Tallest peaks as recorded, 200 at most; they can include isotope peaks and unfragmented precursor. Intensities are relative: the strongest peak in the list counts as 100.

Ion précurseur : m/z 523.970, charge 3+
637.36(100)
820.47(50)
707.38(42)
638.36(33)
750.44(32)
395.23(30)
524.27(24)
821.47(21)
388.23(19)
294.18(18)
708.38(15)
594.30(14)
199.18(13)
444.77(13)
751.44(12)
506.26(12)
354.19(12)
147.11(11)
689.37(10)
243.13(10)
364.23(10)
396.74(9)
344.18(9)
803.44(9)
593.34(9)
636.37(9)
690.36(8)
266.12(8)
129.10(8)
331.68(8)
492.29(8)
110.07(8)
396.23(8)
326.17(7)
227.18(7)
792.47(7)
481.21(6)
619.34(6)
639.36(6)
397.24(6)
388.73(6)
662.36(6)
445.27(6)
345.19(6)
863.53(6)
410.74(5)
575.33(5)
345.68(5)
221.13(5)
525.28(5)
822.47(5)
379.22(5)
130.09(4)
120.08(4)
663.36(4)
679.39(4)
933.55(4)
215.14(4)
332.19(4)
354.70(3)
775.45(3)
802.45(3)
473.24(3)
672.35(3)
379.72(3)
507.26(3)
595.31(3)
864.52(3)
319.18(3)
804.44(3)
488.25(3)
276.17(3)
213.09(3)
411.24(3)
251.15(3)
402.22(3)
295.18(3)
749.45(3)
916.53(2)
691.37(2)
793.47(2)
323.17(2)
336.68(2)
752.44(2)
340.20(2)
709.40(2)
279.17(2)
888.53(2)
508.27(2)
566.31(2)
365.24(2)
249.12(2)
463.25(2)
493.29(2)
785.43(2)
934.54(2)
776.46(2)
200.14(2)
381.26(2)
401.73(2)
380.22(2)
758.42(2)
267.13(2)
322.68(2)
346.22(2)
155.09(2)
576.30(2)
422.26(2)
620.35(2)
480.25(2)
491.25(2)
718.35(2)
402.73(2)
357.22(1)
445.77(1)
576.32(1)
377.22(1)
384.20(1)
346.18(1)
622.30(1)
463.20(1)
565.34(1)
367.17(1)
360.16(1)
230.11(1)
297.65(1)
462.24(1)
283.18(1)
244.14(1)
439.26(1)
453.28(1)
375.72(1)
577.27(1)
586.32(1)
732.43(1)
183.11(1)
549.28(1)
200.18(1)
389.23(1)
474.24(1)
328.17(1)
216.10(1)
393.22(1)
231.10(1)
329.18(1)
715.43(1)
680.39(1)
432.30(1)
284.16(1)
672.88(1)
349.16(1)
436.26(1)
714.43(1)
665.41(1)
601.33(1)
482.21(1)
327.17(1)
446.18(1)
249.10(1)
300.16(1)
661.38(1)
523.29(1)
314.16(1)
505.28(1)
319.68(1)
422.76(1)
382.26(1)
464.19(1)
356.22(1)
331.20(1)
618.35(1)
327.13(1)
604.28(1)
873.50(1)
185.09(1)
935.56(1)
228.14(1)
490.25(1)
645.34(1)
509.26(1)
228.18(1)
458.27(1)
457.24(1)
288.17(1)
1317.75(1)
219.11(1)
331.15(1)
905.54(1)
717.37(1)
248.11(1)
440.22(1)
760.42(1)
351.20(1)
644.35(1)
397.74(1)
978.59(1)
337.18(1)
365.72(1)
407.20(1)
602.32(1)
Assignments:
147.11	y1
294.18	y2
395.23	y3
637.36	y5
319.18	y5 2+
750.44	y6
375.72	y6 2+
863.53	y7
227.18	b2
364.23	b3
492.29	b4
593.34	b5
707.38	b6
354.19	b6 2+
820.47	b7
410.74	b7 2+
933.55	b8
129.10	y1-H2O
130.09	y1-NH3
276.17	y2-H2O
377.22	y3-H2O
506.26	y4-H2O
619.34	y5-H2O
732.43	y6-H2O
346.22	b3-H2O
575.33	b5-H2O
288.17	b5-H2O 2+
689.37	b6-H2O
690.36	b6-NH3
345.68	b6-NH3 2+
802.45	b7-H2O
803.44	b7-NH3
401.73	b7-H2O 2+
402.22	b7-NH3 2+
916.53	b8-NH3
458.27	b8-H2O 2+
199.18	a2
565.34	a5
679.39	a6
792.47	a7
200.14	int. NL-CO
213.09	int. Q(deam)T-H2O
215.14	int. LQ(deam)-CO
216.10	int. TN
221.13	int. TF-CO
228.14	int. NL
230.11	int. QT
231.10	int. Q(deam)T
243.13	int. LQ(deam)
249.12	int. TF
251.15	int. IH
266.12	int. HQ
326.17	int. LQ(deam)T-H2O
329.18	int. TNL
344.18	int. LQ(deam)T
349.16	int. HQT-H2O
356.22	int. ILQ(deam)
367.17	int. HQT
480.25	int. IHQT
481.21	int. HQTN
491.25	int. LQ(deam)TF
110.07	imm H
120.08	imm F
200.18	a2 M+1
228.18	b2 M+1
244.14	int. LQ(deam) M+1
295.18	y2 M+1
319.68	y5 2+ M+1
327.17	int. LQ(deam)T-H2O M+1
346.18	b6-NH3 2+ M+1
354.70	b6 2+ M+1
365.24	b3 M+1
396.23	y3 M+1
411.24	b7 2+ M+1
482.21	int. HQTN M+1
493.29	b4 M+1
507.26	y4-H2O M+1
620.35	y5-H2O M+1
638.36	y5 M+1
639.36	y5 M+2
680.39	a6 M+1
691.37	b6-NH3 M+1
708.38	b6 M+1
751.44	y6 M+1
752.44	y6 M+2
793.47	a7 M+1
804.44	b7-NH3 M+1
821.47	b7 M+1
822.47	b7 M+2
864.52	y7 M+1
Rank 1: LIHQTNLILQ(deam)TFK
Estimated probability: 99%
Alternatives: none in contention
Calculated mass: 1568.8926 Da
Matched intensity: 73%
Protein match: Programmed cell death protein 10 (PDCD10, Q9BUL8)
Residues: 197-209
Species: Homo sapiens
Precursor neutral mass: 1568.888 Da
Order taken from the database: L9-Q10

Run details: organism=Homo sapiens. Proteins were subjected to digestion with trypsin. Frag. method: HCD.